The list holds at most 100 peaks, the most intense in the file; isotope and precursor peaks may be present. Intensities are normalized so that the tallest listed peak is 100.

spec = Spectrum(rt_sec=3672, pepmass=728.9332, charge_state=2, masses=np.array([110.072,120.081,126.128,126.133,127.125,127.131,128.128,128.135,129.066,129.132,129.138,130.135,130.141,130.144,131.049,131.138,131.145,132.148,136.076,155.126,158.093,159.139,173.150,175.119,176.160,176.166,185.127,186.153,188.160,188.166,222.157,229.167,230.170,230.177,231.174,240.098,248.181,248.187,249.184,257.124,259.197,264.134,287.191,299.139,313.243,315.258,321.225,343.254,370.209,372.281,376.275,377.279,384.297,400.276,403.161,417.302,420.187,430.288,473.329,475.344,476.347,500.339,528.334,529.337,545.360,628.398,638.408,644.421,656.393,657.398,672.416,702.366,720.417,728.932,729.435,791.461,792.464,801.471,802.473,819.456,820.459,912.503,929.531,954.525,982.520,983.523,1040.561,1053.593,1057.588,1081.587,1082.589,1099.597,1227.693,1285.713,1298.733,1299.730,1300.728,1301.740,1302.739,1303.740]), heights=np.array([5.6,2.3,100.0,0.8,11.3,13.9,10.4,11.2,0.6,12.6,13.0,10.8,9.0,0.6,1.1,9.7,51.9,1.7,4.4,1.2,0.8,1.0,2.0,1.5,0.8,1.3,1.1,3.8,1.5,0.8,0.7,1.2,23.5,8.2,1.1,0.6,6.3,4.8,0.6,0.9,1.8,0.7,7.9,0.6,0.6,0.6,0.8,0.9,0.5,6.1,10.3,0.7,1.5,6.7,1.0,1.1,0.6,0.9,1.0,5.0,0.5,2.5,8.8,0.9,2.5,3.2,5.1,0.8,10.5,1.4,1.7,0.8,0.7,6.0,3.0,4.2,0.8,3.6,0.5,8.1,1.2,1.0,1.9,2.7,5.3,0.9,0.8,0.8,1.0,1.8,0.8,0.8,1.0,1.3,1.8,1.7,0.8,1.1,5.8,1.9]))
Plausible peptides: {"(+229.16)-GLQQYYVK(+229.16)": "99%"}
PTMs: a TMT 6/10/11-plex tag on the N-terminus and a TMT 6/10/11-plex tag on K8
Calculated mass: 1455.8491 Da
Precursor mass error: +1.9 ppm
Bond coverage: 7 of 7
Observed mass: 1455.852 Da
Termini: one end was not made by the enzyme
Residues whose order the peaks leave open: none
Peak labels: reporter 126.128; reporter 126.133; reporter 127.125; reporter 127.131; reporter 128.128; reporter 128.135; reporter 129.132; reporter 129.138; reporter 130.135; reporter 130.141; reporter 130.144; reporter 131.138; reporter 131.145; reporter 13C 132.148; imm Y 136.076; whole tag 230.170; whole tag 13C 231.174; internal QQ 257.124; a1 259.197; b1 287.191; internal LQQ 370.209; a2 372.281; y1 376.275; y1 13C 377.279; b2 400.276; internal QQY 420.187; y2 475.344; y2 13C 476.347; a3 500.339; b3 528.334; b3 13C 529.337; a4 628.398; y3 638.408; b4 656.393; b4 13C 657.398; precursor-NH3++ 720.417; precursor++ 728.932; precursor++ 13C 729.435; a5 791.461; a5 13C 792.464; y4 801.471; y4 13C 802.473; b5 819.456; b5 13C 820.459; y5-NH3 912.503; y5 929.531; a6 954.525; b6 982.520; b6 13C 983.523; y6-NH3 1040.561; a7 1053.593; y6 1057.588; b7 1081.587; b7 13C 1082.589

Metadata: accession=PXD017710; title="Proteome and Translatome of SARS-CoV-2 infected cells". Species of origin: Homo sapiens. Experimental condition: run type: fraction series; material: cells; fraction: 6. The proteins had been digested by trypsin. Spectra from Q Exactive HF, fragmentation method HCD.